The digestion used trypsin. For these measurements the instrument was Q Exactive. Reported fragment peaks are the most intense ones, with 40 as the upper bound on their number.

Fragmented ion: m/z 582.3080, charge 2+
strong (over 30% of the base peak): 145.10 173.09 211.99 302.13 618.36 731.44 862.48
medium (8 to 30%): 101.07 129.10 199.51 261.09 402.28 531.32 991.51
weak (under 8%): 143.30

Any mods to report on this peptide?
No, none.

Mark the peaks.
y3 at 402.28, y5 at 618.36, y6 at 731.44, y7 at 862.48, b2 at 173.09, b3 at 302.13, y1-H2O at 129.10, a2 at 145.10

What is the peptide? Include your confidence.
TAEMISEVRK, probability 99%